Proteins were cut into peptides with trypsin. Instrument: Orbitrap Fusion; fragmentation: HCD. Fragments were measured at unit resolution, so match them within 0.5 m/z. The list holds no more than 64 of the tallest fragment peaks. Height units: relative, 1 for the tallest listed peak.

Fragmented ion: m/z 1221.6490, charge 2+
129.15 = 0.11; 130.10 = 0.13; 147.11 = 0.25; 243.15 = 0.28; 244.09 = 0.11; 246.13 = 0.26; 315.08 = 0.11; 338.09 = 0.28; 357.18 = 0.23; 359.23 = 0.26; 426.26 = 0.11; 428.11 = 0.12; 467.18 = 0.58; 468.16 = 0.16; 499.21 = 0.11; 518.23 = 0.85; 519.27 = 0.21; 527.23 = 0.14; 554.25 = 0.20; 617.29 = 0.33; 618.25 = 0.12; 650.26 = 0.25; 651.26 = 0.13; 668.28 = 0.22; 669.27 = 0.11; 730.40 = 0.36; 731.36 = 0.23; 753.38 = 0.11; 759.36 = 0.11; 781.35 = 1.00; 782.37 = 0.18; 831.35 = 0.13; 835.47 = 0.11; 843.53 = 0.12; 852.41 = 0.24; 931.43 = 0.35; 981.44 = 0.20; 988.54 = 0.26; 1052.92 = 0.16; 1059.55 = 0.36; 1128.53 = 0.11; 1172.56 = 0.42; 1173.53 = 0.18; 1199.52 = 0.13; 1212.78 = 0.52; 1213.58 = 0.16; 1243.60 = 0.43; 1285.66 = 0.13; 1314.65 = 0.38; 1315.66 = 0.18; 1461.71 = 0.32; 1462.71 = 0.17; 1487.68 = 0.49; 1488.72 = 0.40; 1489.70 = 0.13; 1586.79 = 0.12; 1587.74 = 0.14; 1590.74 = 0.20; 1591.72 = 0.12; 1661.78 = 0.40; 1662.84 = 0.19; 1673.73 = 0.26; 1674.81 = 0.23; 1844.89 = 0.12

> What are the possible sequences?
[-17.0265]-QLLESNIAEFAALQATREDIVK (near certain)

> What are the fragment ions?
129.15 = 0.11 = ?; 130.10 = 0.13 = y1-NH3; 147.11 = 0.25 = y1; 243.15 = 0.28 = ?; 244.09 = 0.11 = ?; 246.13 = 0.26 = y2; 315.08 = 0.11 = ?; 338.09 = 0.28 = b3; 357.18 = 0.23 = ?; 359.23 = 0.26 = y3; 426.26 = 0.11 = ?; 428.11 = 0.12 = ?; 467.18 = 0.58 = b4; 468.16 = 0.16 = b4 isotope; 499.21 = 0.11 = ?; 518.23 = 0.85 = ?; 519.27 = 0.21 = ?; 527.23 = 0.14 = ?; 554.25 = 0.20 = b5; 617.29 = 0.33 = ?; 618.25 = 0.12 = ?; 650.26 = 0.25 = b6-H2O; 651.26 = 0.13 = ?; 668.28 = 0.22 = b6; 669.27 = 0.11 = b6 isotope; 730.40 = 0.36 = ?; 731.36 = 0.23 = ?; 753.38 = 0.11 = a7; 759.36 = 0.11 = y6; 781.35 = 1.00 = b7; 782.37 = 0.18 = b7 isotope; 831.35 = 0.13 = y15 2+; 835.47 = 0.11 = b8-NH3; 843.53 = 0.12 = ?; 852.41 = 0.24 = b8; 931.43 = 0.35 = y8; 981.44 = 0.20 = b9; 988.54 = 0.26 = y18 2+; 1052.92 = 0.16 = y19 2+; 1059.55 = 0.36 = y9; 1128.53 = 0.11 = b10; 1172.56 = 0.42 = y10; 1173.53 = 0.18 = y10 isotope; 1199.52 = 0.13 = b11; 1212.78 = 0.52 = p-H2O 2+; 1213.58 = 0.16 = ?; 1243.60 = 0.43 = y11; 1285.66 = 0.13 = ?; 1314.65 = 0.38 = y12; 1315.66 = 0.18 = y12 isotope; 1461.71 = 0.32 = y13; 1462.71 = 0.17 = y13 isotope; 1487.68 = 0.49 = ?; 1488.72 = 0.40 = ?; 1489.70 = 0.13 = ?; 1586.79 = 0.12 = ?; 1587.74 = 0.14 = ?; 1590.74 = 0.20 = y14; 1591.72 = 0.12 = y14 isotope; 1661.78 = 0.40 = y15; 1662.84 = 0.19 = y15 isotope; 1673.73 = 0.26 = ?; 1674.81 = 0.23 = ?; 1844.89 = 0.12 = ?

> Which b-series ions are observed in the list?
b3, b4, b5, b6, b7, b8, b9, b10 and b11.

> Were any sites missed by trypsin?
Count: 1. Location: after R17.

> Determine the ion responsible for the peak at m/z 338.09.
For m/z 338.09, the assignment is b3: the first 3 residues (QLL), charge 1+.